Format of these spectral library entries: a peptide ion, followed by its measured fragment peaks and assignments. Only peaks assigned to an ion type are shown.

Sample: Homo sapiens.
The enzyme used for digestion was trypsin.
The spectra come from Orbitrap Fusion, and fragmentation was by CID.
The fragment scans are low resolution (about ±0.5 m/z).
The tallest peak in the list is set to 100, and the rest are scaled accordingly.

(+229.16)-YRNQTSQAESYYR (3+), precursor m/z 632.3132
588.19 -> 100 <y4>
554.31 -> 80 <b7^2>
654.48 -> 72 <b9^2>
697.86 -> 69 <b10^2>
626.35 -> 55 <precursor-H2O^3>
770.38 -> 54 <b11-H2O^2 or y6-H2O>
860.96 -> 50 <b12^2>
788.24 -> 38 <y6>
779.29 -> 35 <b11^2>
688.80 -> 31 <b10-H2O^2>
545.30 -> 27 <b7-H2O^2>
717.18 -> 22 <y5>
570.34 -> 18 <y4-H2O>
Match confidence: almost certain, 99%

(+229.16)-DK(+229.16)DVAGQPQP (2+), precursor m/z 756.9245
699.46 -> 100 <b9^2>
1172.39 -> 30 <b7>
586.85 -> 28 <b7^2>
748.14 -> 12 <precursor-H2O^2>
685.53 -> 11 <b2-NH3>
635.29 -> 7 <b8^2>
817.50 -> 6 <b3>
1173.30 -> 6 <b7 M+1>
341.24 -> 6 <y3>
226.23 -> 4 <y2-H2O>
696.41 -> 4 <y7>
702.41 -> 2 <b2>
916.31 -> 2 <b4>
Match confidence: almost certain, 99%

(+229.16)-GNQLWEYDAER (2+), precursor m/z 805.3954
1235.38 -> 100 <b8>
796.65 -> 74 <precursor-H2O^2>
957.27 -> 58 <b6>
375.26 -> 48 <y3>
642.37 -> 44 <b4>
782.42 -> 40 <y6>
1435.66 -> 37 <b10>
653.37 -> 35 <y5>
968.17 -> 29 <y7>
529.32 -> 23 <b3>
828.27 -> 21 <b5>
1236.50 -> 20 <b8 M+1>
1120.34 -> 17 <b7>
1306.38 -> 12 <b9 or y10-NH3>
1436.69 -> 11 <b10 M+1>
614.31 -> 10 <a4>
401.36 -> 8 <b2>
501.29 -> 7 <a3>
643.30 -> 5 <b4 M+1>
Match confidence: almost certain, 99%